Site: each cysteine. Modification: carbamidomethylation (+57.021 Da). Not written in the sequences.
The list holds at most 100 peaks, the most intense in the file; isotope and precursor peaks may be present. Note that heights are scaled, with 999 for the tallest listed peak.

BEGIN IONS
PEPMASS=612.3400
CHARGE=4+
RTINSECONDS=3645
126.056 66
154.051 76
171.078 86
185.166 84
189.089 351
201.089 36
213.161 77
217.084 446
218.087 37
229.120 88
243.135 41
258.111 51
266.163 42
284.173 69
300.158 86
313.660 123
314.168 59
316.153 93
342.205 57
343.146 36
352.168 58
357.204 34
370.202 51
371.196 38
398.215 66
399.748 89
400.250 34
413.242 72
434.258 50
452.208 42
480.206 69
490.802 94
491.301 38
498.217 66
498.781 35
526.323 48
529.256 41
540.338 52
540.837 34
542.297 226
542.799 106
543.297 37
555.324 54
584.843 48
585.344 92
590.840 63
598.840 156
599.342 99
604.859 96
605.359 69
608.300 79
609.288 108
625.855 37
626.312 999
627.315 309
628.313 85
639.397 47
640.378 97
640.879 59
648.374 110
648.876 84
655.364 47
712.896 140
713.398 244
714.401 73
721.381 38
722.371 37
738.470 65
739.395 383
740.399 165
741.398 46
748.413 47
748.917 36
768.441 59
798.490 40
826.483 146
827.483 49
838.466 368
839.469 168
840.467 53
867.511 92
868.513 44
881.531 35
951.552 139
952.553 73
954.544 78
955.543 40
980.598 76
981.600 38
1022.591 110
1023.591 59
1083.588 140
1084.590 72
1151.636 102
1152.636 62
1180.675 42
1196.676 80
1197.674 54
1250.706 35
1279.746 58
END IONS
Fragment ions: 284.17 [y2] | 398.22 [y3] | 529.26 [y4] | 626.31 [y5] | 313.66 [y5^2] | 739.40 [y6] | 370.20 [y6^2] | 838.47 [y7] | 951.55 [y8] | 1022.59 [y9] | 1151.64 [y10] | 1250.71 [y11] | 625.86 [y11^2] | 713.40 [b7] | 357.20 [b7^2] | 826.48 [b8] | 954.54 [b9] | 1083.59 [b10] | 542.30 [b10^2] | 1196.68 [b11] | 598.84 [b11^2] | 648.37 [b12^2] | 712.90 [b13^2] | 748.41 [b14^2] | 266.16 [y2-18] | 609.29 [y5-17] | 722.37 [y6-17] | 185.17 [int LV-28] | 201.09 [int EA] | 213.16 [int LV] | 229.12 [int LD] | 243.14 [int Q[+0.9840]I] | 258.11 [int QE] | 300.16 [int VEA] | 342.21 [int ELV] | 343.15 [int PMN] | 371.20 [int Q[+0.9840]IQ] | 413.24 [int LVEA] | 480.21 [int PMNH] | 542.80 [b10^2 M+1] | 543.30 [b10^2 M+2] | 599.34 [b11^2 M+1] | 627.32 [y5 M+1] | 628.31 [y5 M+2] | 648.88 [b12^2 M+1] | 714.40 [b7 M+1] | 740.40 [y6 M+1] | 741.40 [y6 M+2] | 748.92 [b14^2 M+1] | 827.48 [b8 M+1] | 839.47 [y7 M+1] | 840.47 [y7 M+2] | 952.55 [y8 M+1] | 955.54 [b9 M+1] | 1023.59 [y9 M+1] | 1084.59 [b10 M+1] | 1152.64 [y10 M+1] | 1197.67 [b11 M+1]
Proposed sequence: IGGLDKQ[+0.9840]IQELVEAIVLPMNHK (0.98)
Molecular formula: C109H184N28O33S
Calculated monoisotopic mass: 2445.3301 Da
Precursor mass error: +0.3 ppm
Backbone bonds with an ion: 14 of 21
Protein's organism: Homo sapiens
Stretches of unproven order: I1-Q7, H21-K22

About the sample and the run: The sample originates from Homo sapiens. The data were collected using HCD fragmentation.